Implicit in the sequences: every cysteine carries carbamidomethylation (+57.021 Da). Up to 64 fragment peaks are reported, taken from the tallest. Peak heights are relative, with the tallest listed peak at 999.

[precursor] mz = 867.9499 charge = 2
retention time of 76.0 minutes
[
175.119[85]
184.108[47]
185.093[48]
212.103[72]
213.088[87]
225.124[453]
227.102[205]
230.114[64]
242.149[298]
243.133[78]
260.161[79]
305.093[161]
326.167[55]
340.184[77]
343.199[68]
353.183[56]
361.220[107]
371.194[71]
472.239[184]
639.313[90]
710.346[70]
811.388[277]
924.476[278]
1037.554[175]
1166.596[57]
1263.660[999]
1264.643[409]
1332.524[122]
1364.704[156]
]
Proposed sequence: (ac)-SLQTPEILTAYDSVR [99%]
Modifications: acetylation on the N-terminus
Elemental formula: C76H123N19O27
Error: +1.0 ppm
Explained intensity: 80%
Bond coverage: 11 of 14
Measured neutral mass: 1733.885 Da
Stretches of unproven order: S1-L2, Y11-D12, S13-V14
Fragment assignments: 175.119: y1 +R | 361.220: y3 +SV | 639.313: y5 +YD | 710.346: y6 +A | 811.388: y7 +T | 924.476: y8 +L | 1037.554: y9 +I | 1166.596: y10 +E | 1263.660: y11 +P | 1364.704: y12 +T | 243.133: b2 +(ac)-SL | 371.194: b3 +Q | 472.239: b4 +T | 225.124: b2-H2O | 353.183: b3-H2O | 343.199: a3 | 212.103: int. QT-H2O | 227.102: int. PE | 230.114: int. QT | 242.149: int. LQ | 340.184: int. PEI

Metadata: Sample organism: Sordaria macrospora. Recorded for this sample: genotype: wild type; medium: SWG medium. Enzyme used for proteolysis: trypsin. Precursors were fragmented using HCD; instrument: Q Exactive HF.